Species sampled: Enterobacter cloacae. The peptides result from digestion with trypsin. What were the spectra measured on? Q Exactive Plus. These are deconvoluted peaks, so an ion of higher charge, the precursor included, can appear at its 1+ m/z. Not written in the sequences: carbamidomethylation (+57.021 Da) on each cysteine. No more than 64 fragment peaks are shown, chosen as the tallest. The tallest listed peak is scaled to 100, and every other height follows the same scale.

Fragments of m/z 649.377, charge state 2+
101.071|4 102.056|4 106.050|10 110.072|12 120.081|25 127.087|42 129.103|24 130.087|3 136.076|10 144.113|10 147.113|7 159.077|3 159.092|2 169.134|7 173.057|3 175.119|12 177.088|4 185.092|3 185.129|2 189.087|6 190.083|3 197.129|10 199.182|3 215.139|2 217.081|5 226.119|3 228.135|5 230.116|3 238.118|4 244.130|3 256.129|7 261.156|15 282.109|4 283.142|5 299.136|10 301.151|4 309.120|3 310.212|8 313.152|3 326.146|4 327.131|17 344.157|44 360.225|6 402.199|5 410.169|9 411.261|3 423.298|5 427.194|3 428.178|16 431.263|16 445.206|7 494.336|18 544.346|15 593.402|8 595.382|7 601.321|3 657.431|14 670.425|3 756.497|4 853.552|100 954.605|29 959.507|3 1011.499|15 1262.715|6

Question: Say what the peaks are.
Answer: y1 147.113 | y2 261.156 | y3 360.225 | y4 431.263 | y5 544.346 | y6 657.431 | y7 756.497 | y8 853.552 | y9 954.605 | b2 173.057 | b3 344.157 | b4 445.206 | y1-H2O 129.103 | y1-NH3 130.087 | y2-NH3 244.130 | b3-H2O 326.146 | b3-NH3 327.131 | b4-H2O 427.194 | b4-NH3 428.178 | int. PV-CO 169.134 | int. LA 185.129 | int. PV 197.129 | int. PVI 310.212 | int. TPVI 411.261 | int. PVIL 423.298 | int. PVILA 494.336 | int. PVILAV 593.402

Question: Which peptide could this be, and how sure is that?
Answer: DGK(+43.01)TPVILAVNK 90%

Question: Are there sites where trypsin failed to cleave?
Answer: Zero missed sites.

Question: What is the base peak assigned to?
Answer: m/z 853.552 is due to y8, that is, the last 8 residues (PVILAVNK), charge 1+.